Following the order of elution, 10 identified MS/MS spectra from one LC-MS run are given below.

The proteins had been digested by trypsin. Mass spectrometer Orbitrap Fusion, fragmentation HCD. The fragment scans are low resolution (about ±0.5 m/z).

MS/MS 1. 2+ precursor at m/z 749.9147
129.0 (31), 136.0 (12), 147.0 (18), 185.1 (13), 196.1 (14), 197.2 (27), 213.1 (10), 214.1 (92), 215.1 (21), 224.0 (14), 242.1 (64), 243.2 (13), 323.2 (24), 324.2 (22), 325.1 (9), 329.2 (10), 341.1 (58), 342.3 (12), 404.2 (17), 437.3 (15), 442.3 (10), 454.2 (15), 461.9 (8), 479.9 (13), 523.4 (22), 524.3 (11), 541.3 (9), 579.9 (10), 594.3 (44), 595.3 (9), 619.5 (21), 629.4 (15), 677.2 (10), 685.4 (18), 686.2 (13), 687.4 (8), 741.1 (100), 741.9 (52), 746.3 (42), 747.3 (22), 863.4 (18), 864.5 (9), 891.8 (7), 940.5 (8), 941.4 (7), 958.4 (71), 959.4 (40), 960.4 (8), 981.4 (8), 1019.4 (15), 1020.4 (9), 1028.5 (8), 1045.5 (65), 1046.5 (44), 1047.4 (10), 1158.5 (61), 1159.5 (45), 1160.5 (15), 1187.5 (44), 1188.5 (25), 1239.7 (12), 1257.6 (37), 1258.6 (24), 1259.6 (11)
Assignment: QLVLSPDARDGSLK
Chance of being right: 0.99
PTMs: none
Monoisotopic mass: 1497.8151 Da
Precursor mass error: -0.2 ppm
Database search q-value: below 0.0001
Peak annotations:
m/z 129.0: y1-H2O
m/z 147.0: y1
m/z 214.1: a2
m/z 224.0: b2-H2O
m/z 242.1: b2
m/z 323.2: b3-H2O
m/z 329.2: y3-H2O
m/z 341.1: b3
m/z 404.2: y4
m/z 437.3: b4-NH3
m/z 454.2: b4
m/z 479.9: y9++
m/z 523.4: y10++ or b5-H2O
m/z 541.3: b5
m/z 579.9: y11++
m/z 629.4: y12++
m/z 741.1: parent-H2O++
m/z 746.3: y7
m/z 747.3: y7 iso1
m/z 958.4: y9
m/z 959.4: y9 iso1
m/z 1045.5: y10
m/z 1046.5: y10 iso1
m/z 1158.5: y11
m/z 1159.5: y11 iso1
m/z 1239.7: b12
m/z 1257.6: y12
m/z 1258.6: y12 iso1

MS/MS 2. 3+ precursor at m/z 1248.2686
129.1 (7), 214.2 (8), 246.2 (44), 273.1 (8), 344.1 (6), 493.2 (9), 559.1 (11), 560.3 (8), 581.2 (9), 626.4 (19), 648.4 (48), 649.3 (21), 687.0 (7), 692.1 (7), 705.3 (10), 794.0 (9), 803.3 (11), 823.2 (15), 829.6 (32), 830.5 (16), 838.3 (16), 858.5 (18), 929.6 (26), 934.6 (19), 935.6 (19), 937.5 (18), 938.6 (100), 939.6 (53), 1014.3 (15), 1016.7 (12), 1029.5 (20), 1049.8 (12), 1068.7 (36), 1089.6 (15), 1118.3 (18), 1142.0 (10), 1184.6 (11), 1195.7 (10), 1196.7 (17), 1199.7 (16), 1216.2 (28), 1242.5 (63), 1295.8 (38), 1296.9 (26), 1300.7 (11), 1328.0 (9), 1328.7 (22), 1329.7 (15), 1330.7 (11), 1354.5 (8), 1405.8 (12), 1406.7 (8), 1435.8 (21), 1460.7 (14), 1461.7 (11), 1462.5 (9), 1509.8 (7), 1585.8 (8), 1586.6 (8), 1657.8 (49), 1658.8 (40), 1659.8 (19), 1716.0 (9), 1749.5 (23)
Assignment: SGQAETLADHEGRHLLPSVVHYQQQGHSVGYDAR
Chance of being right: 0.90
PTMs: none
Monoisotopic mass: 3741.7996 Da
Precursor mass error: -4.2 ppm
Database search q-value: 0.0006
Peak annotations:
m/z 246.2: y2
m/z 273.1: b3
m/z 581.2: y5
m/z 858.5: b16++
m/z 1014.3: y18++
m/z 1049.8: b20++
m/z 1089.6: y10
m/z 1118.3: b21++
m/z 1199.7: b22++
m/z 1242.5: parent-H2O+++
m/z 1328.0: b24++
m/z 1328.7: y12-NH3
m/z 1329.7: y12-NH3 iso1
m/z 1435.8: y25++
m/z 1716.0: b16
m/z 1749.5: b32++

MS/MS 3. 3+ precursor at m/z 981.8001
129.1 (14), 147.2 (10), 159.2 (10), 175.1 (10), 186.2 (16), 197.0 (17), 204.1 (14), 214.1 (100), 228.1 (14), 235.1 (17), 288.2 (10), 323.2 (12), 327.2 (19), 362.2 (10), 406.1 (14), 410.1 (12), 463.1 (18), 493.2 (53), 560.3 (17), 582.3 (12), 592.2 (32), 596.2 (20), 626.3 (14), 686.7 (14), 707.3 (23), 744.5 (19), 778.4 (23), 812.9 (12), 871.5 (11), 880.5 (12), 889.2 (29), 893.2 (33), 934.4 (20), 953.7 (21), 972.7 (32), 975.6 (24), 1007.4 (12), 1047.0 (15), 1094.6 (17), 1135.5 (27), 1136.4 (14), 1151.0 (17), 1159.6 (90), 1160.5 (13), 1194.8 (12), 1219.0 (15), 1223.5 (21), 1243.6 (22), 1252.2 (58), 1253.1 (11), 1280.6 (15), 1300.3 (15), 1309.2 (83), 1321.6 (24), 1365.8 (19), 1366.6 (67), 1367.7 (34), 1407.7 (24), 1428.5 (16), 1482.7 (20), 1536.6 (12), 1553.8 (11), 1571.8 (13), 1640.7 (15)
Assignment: VNINGGAPQRITWEGSQNQDADVSSDGK
Chance of being right: 0.99
PTMs: none
Monoisotopic mass: 2942.3755 Da
Precursor mass error: +1.0 ppm
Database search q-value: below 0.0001
Peak annotations:
m/z 129.1: y1-H2O
m/z 147.2: y1
m/z 159.2: immonium W
m/z 186.2: a2 or y2-H2O
m/z 197.0: b2-NH3
m/z 204.1: y2
m/z 214.1: b2
m/z 327.2: b3
m/z 362.2: b8++
m/z 406.1: y4
m/z 493.2: y5
m/z 592.2: y6
m/z 626.3: b7
m/z 707.3: y7
m/z 778.4: y8
m/z 893.2: y9
m/z 1007.4: b10
m/z 1047.0: y19++
m/z 1135.5: y11
m/z 1136.4: y11 iso1
m/z 1159.6: y21++
m/z 1223.5: y23++
m/z 1252.2: y24++
m/z 1309.2: y25++
m/z 1365.8: y26++
m/z 1407.7: y14 or b13
m/z 1536.6: y15

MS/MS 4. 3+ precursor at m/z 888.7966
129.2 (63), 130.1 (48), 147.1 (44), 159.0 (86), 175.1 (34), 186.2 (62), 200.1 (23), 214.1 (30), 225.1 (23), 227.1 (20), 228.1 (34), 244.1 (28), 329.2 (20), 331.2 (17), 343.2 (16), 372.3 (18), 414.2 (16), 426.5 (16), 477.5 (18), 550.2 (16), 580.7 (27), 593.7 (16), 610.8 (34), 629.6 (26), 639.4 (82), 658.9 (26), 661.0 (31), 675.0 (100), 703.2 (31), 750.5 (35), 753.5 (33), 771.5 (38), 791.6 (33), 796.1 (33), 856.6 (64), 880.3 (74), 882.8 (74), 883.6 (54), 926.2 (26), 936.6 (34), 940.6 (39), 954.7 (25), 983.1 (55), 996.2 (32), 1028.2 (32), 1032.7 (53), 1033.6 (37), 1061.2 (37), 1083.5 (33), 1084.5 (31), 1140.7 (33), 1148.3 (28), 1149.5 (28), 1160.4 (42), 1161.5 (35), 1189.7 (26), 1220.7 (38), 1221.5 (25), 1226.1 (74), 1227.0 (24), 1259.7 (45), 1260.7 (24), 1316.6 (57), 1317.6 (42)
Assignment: IRLAGEGEAGEHGAPAGDLYVQVQVK
Chance of being right: 0.90
PTMs: none
Monoisotopic mass: 2663.3667 Da
Precursor mass error: +0.5 ppm
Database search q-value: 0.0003
Peak annotations:
m/z 129.2: y1-H2O
m/z 147.1: y1
m/z 228.1: y2-H2O or b4++
m/z 414.2: b8++
m/z 426.5: b13+++ or a4
m/z 610.8: b12++ or y11++
m/z 639.4: b13++
m/z 658.9: y12++
m/z 675.0: b14++
m/z 791.6: y15++
m/z 882.8: parent-H2O+++
m/z 954.7: b10
m/z 983.1: b20++
m/z 1032.7: b21++
m/z 1083.5: b11
m/z 1220.7: b12
m/z 1221.5: b12 iso1
m/z 1259.7: b25++
m/z 1316.6: y12
m/z 1317.6: y12 iso1

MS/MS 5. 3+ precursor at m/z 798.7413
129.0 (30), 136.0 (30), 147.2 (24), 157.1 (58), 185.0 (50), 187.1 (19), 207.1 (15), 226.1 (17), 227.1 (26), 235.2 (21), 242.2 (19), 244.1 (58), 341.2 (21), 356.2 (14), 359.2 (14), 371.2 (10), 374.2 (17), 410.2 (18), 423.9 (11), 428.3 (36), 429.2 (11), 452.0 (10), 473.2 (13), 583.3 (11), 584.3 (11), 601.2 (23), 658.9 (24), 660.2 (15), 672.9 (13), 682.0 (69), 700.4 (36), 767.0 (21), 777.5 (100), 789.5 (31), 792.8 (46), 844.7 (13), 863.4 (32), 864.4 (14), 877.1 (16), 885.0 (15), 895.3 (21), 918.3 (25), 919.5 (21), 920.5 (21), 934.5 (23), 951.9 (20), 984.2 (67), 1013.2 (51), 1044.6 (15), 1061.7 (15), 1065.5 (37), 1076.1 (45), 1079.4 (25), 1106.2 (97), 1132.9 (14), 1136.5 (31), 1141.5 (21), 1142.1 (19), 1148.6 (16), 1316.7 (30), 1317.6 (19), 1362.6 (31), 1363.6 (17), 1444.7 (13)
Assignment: LAGEGEAGQHGAPAGDLYVQVQVK
Chance of being right: 0.99
PTMs: none
Monoisotopic mass: 2393.1975 Da
Precursor mass error: +1.9 ppm
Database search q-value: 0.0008
Peak annotations:
m/z 129.0: y1-H2O
m/z 136.0: immonium Y
m/z 147.2: y1
m/z 157.1: a2
m/z 185.0: b2
m/z 242.2: b3
m/z 356.2: y3-H2O
m/z 371.2: b4
m/z 374.2: y3
m/z 410.2: b5-H2O
m/z 428.3: b5
m/z 429.2: b5 iso1
m/z 473.2: y4
m/z 583.3: y5-H2O
m/z 601.2: y5
m/z 658.9: y12++
m/z 700.4: y6
m/z 792.8: parent-H2O+++
m/z 863.4: y7
m/z 864.4: y7 iso1
m/z 984.2: y19++
m/z 1141.5: y23++
m/z 1148.6: y10
m/z 1316.7: y12
m/z 1317.6: y12 iso1
m/z 1444.7: y14

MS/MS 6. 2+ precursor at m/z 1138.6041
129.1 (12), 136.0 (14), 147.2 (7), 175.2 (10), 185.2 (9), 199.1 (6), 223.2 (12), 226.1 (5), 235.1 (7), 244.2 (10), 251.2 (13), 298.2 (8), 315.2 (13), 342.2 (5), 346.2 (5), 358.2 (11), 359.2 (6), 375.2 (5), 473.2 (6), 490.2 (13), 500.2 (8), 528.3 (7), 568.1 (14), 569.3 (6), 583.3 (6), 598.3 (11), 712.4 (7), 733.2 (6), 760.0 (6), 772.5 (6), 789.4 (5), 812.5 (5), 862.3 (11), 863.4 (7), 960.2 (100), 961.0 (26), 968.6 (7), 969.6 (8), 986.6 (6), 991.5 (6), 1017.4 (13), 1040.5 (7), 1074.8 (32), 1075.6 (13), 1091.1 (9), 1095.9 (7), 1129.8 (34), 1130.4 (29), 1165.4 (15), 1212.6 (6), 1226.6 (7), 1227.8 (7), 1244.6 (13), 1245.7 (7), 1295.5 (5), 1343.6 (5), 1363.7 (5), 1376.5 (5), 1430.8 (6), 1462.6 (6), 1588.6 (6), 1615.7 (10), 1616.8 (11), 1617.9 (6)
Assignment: AFRDYLRQDIGEILIDNPK
Chance of being right: 0.99
PTMs: none
Monoisotopic mass: 2275.1961 Da
Precursor mass error: -1.1 ppm
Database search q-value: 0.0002
Peak annotations:
m/z 129.1: y1-H2O
m/z 136.0: immonium Y
m/z 147.2: y1
m/z 226.1: y2-H2O
m/z 244.2: y2
m/z 358.2: y3 or b3-NH3
m/z 375.2: b3
m/z 490.2: b4
m/z 500.2: y9++
m/z 812.5: y7
m/z 960.2: b16++
m/z 1017.4: b17++
m/z 1129.8: parent-H2O++
m/z 1130.4: parent-NH3++
m/z 1165.4: b9
m/z 1226.6: y11

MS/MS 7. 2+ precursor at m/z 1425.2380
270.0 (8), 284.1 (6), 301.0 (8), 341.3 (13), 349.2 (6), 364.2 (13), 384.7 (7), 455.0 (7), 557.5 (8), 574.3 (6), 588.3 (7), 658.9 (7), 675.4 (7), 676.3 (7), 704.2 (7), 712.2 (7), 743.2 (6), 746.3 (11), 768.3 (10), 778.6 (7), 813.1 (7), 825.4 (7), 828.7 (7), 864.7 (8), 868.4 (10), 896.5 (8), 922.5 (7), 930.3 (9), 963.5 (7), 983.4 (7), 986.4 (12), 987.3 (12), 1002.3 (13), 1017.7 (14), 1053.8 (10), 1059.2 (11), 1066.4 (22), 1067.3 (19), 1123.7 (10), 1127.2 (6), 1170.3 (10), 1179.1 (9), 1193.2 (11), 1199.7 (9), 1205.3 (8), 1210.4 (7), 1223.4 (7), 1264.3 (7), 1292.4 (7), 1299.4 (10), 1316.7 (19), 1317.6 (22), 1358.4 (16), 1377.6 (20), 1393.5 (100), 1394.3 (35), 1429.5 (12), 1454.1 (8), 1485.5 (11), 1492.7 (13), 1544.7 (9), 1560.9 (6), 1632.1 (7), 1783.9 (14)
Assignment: M[Oxidation]SELQYGKIPELEKQLEAATQLEGK
Chance of being right: 0.90
PTMs: oxidation on M1
Monoisotopic mass: 2848.4528 Da
Precursor mass error: +3.0 ppm
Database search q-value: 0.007
Peak annotations:
m/z 364.2: b3
m/z 574.3: y5
m/z 588.3: b5-NH3
m/z 675.4: y6
m/z 746.3: y7
m/z 768.3: b6
m/z 825.4: b7
m/z 1066.4: b9
m/z 1292.4: b11
m/z 1299.4: y23-H2O++
m/z 1377.6: a12
m/z 1783.9: y16

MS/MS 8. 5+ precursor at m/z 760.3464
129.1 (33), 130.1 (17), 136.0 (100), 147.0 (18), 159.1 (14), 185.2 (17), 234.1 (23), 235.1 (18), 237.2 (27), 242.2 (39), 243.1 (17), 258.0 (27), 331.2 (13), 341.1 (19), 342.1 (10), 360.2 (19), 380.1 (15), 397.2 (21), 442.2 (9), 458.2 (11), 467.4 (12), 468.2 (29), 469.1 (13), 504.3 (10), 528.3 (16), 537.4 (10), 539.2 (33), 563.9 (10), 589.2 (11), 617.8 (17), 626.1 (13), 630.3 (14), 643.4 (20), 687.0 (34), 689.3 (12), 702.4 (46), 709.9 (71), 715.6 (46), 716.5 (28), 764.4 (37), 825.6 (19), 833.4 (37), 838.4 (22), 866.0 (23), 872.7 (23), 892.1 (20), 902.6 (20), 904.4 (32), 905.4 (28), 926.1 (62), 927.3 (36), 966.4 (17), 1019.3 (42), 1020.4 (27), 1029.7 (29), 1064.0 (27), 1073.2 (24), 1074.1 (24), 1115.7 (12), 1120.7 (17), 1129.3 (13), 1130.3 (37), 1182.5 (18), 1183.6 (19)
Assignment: SREFLMKDAYSFHTSQESLQETYDAMYAAYSK
Chance of being right: 0.99
PTMs: none
Monoisotopic mass: 3796.7025 Da
Precursor mass error: -1.8 ppm
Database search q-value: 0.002
Peak annotations:
m/z 129.1: y1-H2O
m/z 136.0: immonium Y
m/z 147.0: y1
m/z 234.1: y2
m/z 397.2: y3
m/z 468.2: y4
m/z 504.3: b8++
m/z 539.2: y5
m/z 687.0: b17+++
m/z 702.4: y6
m/z 715.6: b18+++
m/z 764.4: b6
m/z 833.4: y7
m/z 904.4: y8
m/z 1019.3: y9
m/z 1020.4: y9 iso1
m/z 1029.7: b17++
m/z 1064.0: b18-H2O++
m/z 1073.2: b18++
m/z 1120.7: b19-H2O++
m/z 1182.5: y10

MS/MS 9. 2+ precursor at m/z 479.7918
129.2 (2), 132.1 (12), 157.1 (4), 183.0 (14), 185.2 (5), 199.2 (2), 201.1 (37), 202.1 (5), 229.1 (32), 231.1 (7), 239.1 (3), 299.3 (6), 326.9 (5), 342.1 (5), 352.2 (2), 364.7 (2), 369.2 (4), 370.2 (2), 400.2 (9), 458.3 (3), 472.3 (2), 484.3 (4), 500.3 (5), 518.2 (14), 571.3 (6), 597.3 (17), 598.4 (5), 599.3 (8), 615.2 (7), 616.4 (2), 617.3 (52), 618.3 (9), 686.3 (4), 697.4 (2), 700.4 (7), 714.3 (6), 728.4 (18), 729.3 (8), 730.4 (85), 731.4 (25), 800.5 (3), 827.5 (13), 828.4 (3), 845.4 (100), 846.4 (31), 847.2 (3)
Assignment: IDIVRMVL
Chance of being right: 0.99
PTMs: none
Monoisotopic mass: 957.5681 Da
Precursor mass error: +1.0 ppm
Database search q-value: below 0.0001
Peak annotations:
m/z 132.1: y1
m/z 201.1: a2
m/z 229.1: b2
m/z 231.1: y2
m/z 342.1: b3
m/z 500.3: y4-H2O
m/z 518.2: y4
m/z 597.3: b5
m/z 598.4: b5 iso1
m/z 599.3: y5-H2O
m/z 617.3: y5
m/z 618.3: y5 iso1
m/z 700.4: a6
m/z 728.4: b6
m/z 729.3: b6 iso1
m/z 730.4: y6
m/z 731.4: y6 iso1
m/z 827.5: b7
m/z 845.4: y7
m/z 846.4: y7 iso1

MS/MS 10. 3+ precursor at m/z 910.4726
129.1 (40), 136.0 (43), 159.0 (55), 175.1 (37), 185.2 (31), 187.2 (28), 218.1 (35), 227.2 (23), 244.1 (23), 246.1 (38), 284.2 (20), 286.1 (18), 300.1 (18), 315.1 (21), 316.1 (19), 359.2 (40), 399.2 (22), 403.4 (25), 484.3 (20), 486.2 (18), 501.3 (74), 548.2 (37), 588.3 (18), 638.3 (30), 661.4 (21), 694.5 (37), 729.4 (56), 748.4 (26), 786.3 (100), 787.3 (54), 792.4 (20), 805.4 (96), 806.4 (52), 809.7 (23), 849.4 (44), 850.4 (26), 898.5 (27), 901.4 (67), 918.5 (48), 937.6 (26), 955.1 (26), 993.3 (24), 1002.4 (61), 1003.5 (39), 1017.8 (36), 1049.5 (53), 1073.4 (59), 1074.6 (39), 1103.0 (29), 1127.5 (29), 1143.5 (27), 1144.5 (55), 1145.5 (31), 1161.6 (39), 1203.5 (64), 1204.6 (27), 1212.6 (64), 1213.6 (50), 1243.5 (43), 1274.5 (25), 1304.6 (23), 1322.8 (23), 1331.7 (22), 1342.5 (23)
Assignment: [Gln->pyro-Glu]-QLADRVAAQLYWQGEVIPGEISFR
Chance of being right: 0.90
PTMs: cyclisation to pyroglutamate on the N-terminus
Monoisotopic mass: 2728.3973 Da
Precursor mass error: -0.5 ppm
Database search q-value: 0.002
Peak annotations:
m/z 136.0: immonium Y
m/z 159.0: immonium W
m/z 175.1: y1
m/z 284.2: b5++
m/z 403.4: y7++
m/z 638.3: a6
m/z 792.4: b14++
m/z 805.4: y7
m/z 806.4: y7 iso1
m/z 918.5: y8
m/z 1049.5: b10
m/z 1203.5: y11
m/z 1212.6: b11
m/z 1213.6: b11 iso1
m/z 1331.7: y12